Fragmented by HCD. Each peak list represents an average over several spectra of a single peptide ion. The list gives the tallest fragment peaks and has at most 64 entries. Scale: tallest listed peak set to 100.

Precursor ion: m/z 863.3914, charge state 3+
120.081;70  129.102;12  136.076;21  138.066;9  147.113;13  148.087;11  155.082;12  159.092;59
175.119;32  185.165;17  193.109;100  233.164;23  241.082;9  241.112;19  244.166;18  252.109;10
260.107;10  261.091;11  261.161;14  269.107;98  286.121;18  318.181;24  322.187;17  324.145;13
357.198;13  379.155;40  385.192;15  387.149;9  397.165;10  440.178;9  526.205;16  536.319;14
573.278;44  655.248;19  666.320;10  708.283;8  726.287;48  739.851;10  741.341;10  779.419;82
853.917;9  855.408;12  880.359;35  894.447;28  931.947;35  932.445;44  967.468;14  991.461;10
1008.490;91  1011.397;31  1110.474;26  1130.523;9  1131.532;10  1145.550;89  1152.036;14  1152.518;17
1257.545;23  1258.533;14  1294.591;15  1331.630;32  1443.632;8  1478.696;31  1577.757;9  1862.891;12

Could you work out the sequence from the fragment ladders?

The neutral mass is 2587.152 Da for the 3+ precursor at m/z 863.3914.

Starting from water plus a proton (19.018), the y series reads from the C-terminus:
y1 175.119: +156.101 = R
y2 322.187: +147.068 = F
y4 536.319: +214.132 = a gap consistent with L/I + T
y6 779.419: +243.100 = a gap consistent with D + Q, or E + N, or G + W
y7 894.447: +115.028 = D
y8 1008.490: +114.043 = N
y9 1145.550: +137.060 = H
y10 1331.630: +186.080 = W
y11 1478.696: +147.066 = F
y12 1577.757: +99.061 = V
y? 1862.891: +285.134 = a gap consistent with E + R, or V + W
Gap from the last y ion to MH+: 725.27 = residues not identified by this step

Take a proton (1.007) as the start and read the b series from the N-terminus:
b2 269.107: +268.100 = a gap consistent with H + M
b3 397.165: +128.058 = Q
b4 526.205: +129.040 = E
b5 655.248: +129.043 = E
b6 726.287: +71.039 = A
b8 880.359: +154.072 = a gap consistent with G + P
b9 1011.397: +131.038 = M
b10 1110.474: +99.077 = V
b11 1257.545: +147.071 = F
b12 1443.632: +186.087 = W

These steps get as far as (268.100 Da)QEEA(154.072 Da)MVFWHND(243.100 Da)(214.132 Da)FR, leaving the gaps open.

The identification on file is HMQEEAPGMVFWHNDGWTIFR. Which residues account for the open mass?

268.100 = HM (calculated 268.099)
154.072 = PG (calculated 154.074)
243.100 = GW (calculated 243.101)
214.132 = TI (calculated 214.132)
Total: 2587.153 Da calculated, 2587.152 Da from the precursor.

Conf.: 99%
Annotation: immonium F at 120.081; int PG at 155.082; immonium W at 159.092; y1+ at 175.119; int IF-CO at 233.164; a2+ at 241.112; int HN at 252.109; int MQ at 260.107; int IF at 261.161; b2+ at 269.107; int PGM at 286.121; y2+ at 322.187; int WH at 324.145; b3-H2O+ at 379.155; int PGMV at 385.192; int QEE at 387.149; b3+ at 397.165; b4+ at 526.205; y4+ at 536.319; y9++ at 573.278; b5+ at 655.248; y10++ at 666.320; b6-H2O+ at 708.283; b6+ at 726.287; y11++ at 739.851; y6+ at 779.419; b8+ at 880.359; y7+ at 894.447; y15++ at 931.947; y15++ isotope at 932.445; y16++ at 967.468; y8-NH3+ at 991.461; y8+ at 1008.490; b9+ at 1011.397; b10+ at 1110.474; y9+ at 1145.550; b11+ at 1257.545; b11+ isotope at 1258.533; precursor++ at 1294.591; y10+ at 1331.630; b12+ at 1443.632; y11+ at 1478.696; y12+ at 1577.757; y15+ at 1862.891